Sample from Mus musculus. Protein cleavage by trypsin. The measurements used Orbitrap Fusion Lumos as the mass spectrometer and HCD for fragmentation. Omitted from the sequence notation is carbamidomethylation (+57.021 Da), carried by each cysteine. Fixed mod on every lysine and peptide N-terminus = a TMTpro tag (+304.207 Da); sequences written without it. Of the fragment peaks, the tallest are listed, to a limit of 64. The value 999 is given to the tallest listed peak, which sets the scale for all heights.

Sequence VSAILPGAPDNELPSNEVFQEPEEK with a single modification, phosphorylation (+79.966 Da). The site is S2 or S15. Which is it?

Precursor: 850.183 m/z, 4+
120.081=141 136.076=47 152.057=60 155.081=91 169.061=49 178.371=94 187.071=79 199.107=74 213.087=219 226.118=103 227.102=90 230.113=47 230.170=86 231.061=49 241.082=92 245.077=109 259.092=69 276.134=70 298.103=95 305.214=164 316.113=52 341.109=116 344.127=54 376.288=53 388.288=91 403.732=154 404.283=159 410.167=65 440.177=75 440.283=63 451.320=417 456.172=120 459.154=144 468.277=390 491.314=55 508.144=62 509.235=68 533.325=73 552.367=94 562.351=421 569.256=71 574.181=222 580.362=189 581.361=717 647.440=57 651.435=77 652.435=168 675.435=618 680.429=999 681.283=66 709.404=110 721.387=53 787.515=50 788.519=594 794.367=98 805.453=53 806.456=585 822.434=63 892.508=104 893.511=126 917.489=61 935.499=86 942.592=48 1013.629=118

A fit to b4+ at 675.435, b5+ at 788.519 and b8+ at 1013.629 is obtained with S15 and not with S2. Localized to S15: VSAILPGAPDNELPS[+79.9663]NEVFQEPEEK.

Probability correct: 0.99
What each peak is:
120.08	imm F
226.12	internal-PGA
305.21	cleaved tag
376.29	a1+
403.73	y4++
404.28	b1+
451.32	y1+
456.17	internal-PDNE
491.31	b2+
508.14	internal-PS[+79.9663]NE
562.35	b3+
569.26	internal-PDNEL
580.36	y2+
647.44	a4+
675.44	b4+
709.40	y3+
788.52	b5+
806.46	y4+
917.49	y5-H2O+
935.50	y5+
942.59	b7+
1013.63	b8+